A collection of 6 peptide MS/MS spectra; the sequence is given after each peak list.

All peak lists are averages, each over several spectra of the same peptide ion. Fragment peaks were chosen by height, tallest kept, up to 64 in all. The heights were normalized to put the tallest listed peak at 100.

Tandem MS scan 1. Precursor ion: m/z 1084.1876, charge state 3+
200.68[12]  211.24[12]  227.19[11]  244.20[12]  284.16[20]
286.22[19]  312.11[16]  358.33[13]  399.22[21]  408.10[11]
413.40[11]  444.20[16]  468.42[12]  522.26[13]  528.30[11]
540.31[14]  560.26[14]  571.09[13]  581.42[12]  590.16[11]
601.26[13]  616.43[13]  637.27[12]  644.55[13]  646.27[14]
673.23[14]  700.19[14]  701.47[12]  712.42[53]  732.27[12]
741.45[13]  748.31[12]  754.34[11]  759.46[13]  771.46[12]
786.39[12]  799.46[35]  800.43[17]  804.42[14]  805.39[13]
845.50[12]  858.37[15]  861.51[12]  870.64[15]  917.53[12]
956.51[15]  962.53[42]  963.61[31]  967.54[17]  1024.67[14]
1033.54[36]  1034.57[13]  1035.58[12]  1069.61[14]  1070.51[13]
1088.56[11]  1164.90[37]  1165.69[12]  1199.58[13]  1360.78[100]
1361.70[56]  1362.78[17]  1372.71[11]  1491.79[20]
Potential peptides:
1) GIEYDLLPWC[Carbamidomethyl]QQQQMPVMAYSPLAQAGR: strong
Bonds covered: 7 of 27
Interpreted peaks:
200.68[12](?)  211.24[12](?)  227.19[11](?)  244.20[12](?)  284.16[20](?)
286.22[19](?)  312.11[16](?)  358.33[13](?)  399.22[21](?)  408.10[11](?)
413.40[11](?)  444.20[16](?)  468.42[12](?)  522.26[13](?)  528.30[11](?)
540.31[14](?)  560.26[14](b5-18)  571.09[13](?)  581.42[12](?)  590.16[11](?)
601.26[13](?)  616.43[13](?)  637.27[12](?)  644.55[13](?)  646.27[14](?)
673.23[14](?)  700.19[14](?)  701.47[12](?)  712.42[53](y7)  732.27[12](?)
741.45[13](?)  748.31[12](?)  754.34[11](?)  759.46[13](?)  771.46[12](?)
786.39[12](b7-18)  799.46[35](y8)  800.43[17](y8 13C)  804.42[14](b7)  805.39[13](?)
845.50[12](?)  858.37[15](?)  861.51[12](?)  870.64[15](?)  917.53[12](?)
956.51[15](?)  962.53[42](y9)  963.61[31](y9 13C)  967.54[17](?)  1024.67[14](?)
1033.54[36](y10)  1034.57[13](y10 13C)  1035.58[12](?)  1069.61[14](b9-18)  1070.51[13](?)
1088.56[11](?)  1164.90[37](?)  1165.69[12](?)  1199.58[13](?)  1360.78[100](y13)
1361.70[56](y13 13C)  1362.78[17](?)  1372.71[11](?)  1491.79[20](y14)

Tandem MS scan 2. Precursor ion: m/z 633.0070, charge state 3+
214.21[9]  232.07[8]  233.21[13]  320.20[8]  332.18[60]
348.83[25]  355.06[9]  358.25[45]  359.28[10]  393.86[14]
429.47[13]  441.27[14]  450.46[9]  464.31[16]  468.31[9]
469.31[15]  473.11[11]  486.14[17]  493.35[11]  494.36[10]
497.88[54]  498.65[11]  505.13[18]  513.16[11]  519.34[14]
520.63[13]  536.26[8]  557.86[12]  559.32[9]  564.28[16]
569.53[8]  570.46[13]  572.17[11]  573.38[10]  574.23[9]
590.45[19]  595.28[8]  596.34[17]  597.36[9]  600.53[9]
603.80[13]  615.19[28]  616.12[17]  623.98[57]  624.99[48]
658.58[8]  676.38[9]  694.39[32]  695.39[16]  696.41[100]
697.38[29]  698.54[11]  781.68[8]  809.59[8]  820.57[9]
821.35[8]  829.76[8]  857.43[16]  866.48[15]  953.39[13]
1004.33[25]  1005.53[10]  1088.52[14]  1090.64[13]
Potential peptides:
1) PITEPGVYSSGIPLQPNK: very strong
Bonds covered: 9 of 17
Interpreted peaks:
214.21[9](?)  232.07[8](?)  233.21[13](?)  320.20[8](?)  332.18[60](?)
348.83[25](y6^2)  355.06[9](?)  358.25[45](y3)  359.28[10](y3 13C)  393.86[14](?)
429.47[13](?)  441.27[14](b4)  450.46[9](?)  464.31[16](?)  468.31[9](?)
469.31[15](?)  473.11[11](?)  486.14[17](y4)  493.35[11](?)  494.36[10](?)
497.88[54](?)  498.65[11](?)  505.13[18](?)  513.16[11](?)  519.34[14](?)
520.63[13](?)  536.26[8](?)  557.86[12](?)  559.32[9](?)  564.28[16](?)
569.53[8](?)  570.46[13](?)  572.17[11](?)  573.38[10](?)  574.23[9](?)
590.45[19](?)  595.28[8](b6)  596.34[17](?)  597.36[9](?)  600.53[9](?)
603.80[13](?)  615.19[28](?)  616.12[17](?)  623.98[57](?)  624.99[48](?)
658.58[8](?)  676.38[9](b7-18)  694.39[32](b7)  695.39[16](b7 13C)  696.41[100](y6)
697.38[29](y6 13C)  698.54[11](?)  781.68[8](?)  809.59[8](y7)  820.57[9](?)
821.35[8](?)  829.76[8](?)  857.43[16](b8)  866.48[15](y8)  953.39[13](?)
1004.33[25](?)  1005.53[10](?)  1088.52[14](b11)  1090.64[13](?)

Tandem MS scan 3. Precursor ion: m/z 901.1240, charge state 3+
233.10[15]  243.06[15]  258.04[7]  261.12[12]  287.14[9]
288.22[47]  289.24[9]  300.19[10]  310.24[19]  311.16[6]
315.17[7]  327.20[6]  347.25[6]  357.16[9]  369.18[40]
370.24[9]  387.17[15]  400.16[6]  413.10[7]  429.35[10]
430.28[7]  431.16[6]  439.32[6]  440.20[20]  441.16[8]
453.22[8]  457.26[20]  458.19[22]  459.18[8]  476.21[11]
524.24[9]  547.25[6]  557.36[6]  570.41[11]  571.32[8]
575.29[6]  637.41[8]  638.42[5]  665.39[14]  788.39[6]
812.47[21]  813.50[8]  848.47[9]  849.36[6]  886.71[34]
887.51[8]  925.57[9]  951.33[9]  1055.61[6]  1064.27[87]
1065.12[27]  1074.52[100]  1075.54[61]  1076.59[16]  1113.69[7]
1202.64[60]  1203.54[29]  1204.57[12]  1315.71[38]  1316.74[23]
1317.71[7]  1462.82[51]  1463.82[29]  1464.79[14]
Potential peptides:
1) EMGSAVPEEPVLFIKPETALC[Carbamidomethyl]DLR: very strong
Bonds covered: 12 of 23
Interpreted peaks:
233.10[15](a2)  243.06[15](b2-18)  258.04[7](?)  261.12[12](b2)  287.14[9](?)
288.22[47](y2)  289.24[9](?)  300.19[10](b3-18)  310.24[19](?)  311.16[6](?)
315.17[7](?)  327.20[6](?)  347.25[6](?)  357.16[9](?)  369.18[40](?)
370.24[9](?)  387.17[15](b4-18)  400.16[6](?)  413.10[7](?)  429.35[10](?)
430.28[7](?)  431.16[6](?)  439.32[6](?)  440.20[20](?)  441.16[8](?)
453.22[8](?)  457.26[20](?)  458.19[22](b5-18)  459.18[8](b5-18 13C)  476.21[11](b5)
524.24[9](?)  547.25[6](a6)  557.36[6](b6-18)  570.41[11](?)  571.32[8](?)
575.29[6](b6)  637.41[8](?)  638.42[5](?)  665.39[14](?)  788.39[6](y13^2)
812.47[21](?)  813.50[8](?)  848.47[9](y7)  849.36[6](y7 13C)  886.71[34](y15^2)
887.51[8](?)  925.57[9](?)  951.33[9](y16^2)  1055.61[6](?)  1064.27[87](y18^2)
1065.12[27](?)  1074.52[100](y9)  1075.54[61](y9 13C)  1076.59[16](?)  1113.69[7](y19^2)
1202.64[60](y10)  1203.54[29](y10 13C)  1204.57[12](?)  1315.71[38](y11)  1316.74[23](y11 13C)
1317.71[7](?)  1462.82[51](y12)  1463.82[29](y12 13C)  1464.79[14](?)

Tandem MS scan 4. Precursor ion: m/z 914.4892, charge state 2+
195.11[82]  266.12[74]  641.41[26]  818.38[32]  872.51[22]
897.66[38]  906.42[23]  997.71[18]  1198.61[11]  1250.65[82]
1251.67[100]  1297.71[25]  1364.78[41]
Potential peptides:
1) GHAAQLSQYNQVLASLK: strong
Bonds covered: 6 of 16
Interpreted peaks:
195.11[82](b2)  266.12[74](b3)  641.41[26](?)  818.38[32](?)  872.51[22](y8)
897.66[38](?)  906.42[23](p-17^2)  997.71[18](?)  1198.61[11](b11)  1250.65[82](y11)
1251.67[100](?)  1297.71[25](b12)  1364.78[41](?)

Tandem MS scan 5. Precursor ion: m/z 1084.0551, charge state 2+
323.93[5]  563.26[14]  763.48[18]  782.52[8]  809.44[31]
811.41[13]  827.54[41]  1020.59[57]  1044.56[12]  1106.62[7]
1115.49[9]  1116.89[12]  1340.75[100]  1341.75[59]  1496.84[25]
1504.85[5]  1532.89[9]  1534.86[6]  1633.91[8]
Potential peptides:
1) QIYEHGVPQAPLAVTGETEK: strong
Bonds covered: 6 of 19
Interpreted peaks:
323.93[5](?)  563.26[14](y5)  763.48[18](y7)  782.52[8](?)  809.44[31](b7-18)
811.41[13](?)  827.54[41](b7)  1020.59[57](?)  1044.56[12](y10)  1106.62[7](b10-17)
1115.49[9](y11)  1116.89[12](?)  1340.75[100](y13)  1341.75[59](y13 13C)  1496.84[25](y15)
1504.85[5](?)  1532.89[9](?)  1534.86[6](?)  1633.91[8](?)

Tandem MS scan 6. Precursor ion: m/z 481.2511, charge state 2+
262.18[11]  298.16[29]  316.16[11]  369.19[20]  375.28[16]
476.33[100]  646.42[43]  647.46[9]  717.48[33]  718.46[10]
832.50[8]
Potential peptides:
1) EDAAVTLSR: very strong
Bonds covered: 6 of 8
Interpreted peaks:
262.18[11](y2)  298.16[29](b3-18)  316.16[11](b3)  369.19[20](b4-18)  375.28[16](y3)
476.33[100](y4)  646.42[43](y6)  647.46[9](y6 13C)  717.48[33](y7)  718.46[10](y7 13C)
832.50[8](y8)

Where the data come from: The analysed material came from Escherichia coli. Fragmentation used: HCD. Expect fragment mass errors of up to 0.5 m/z.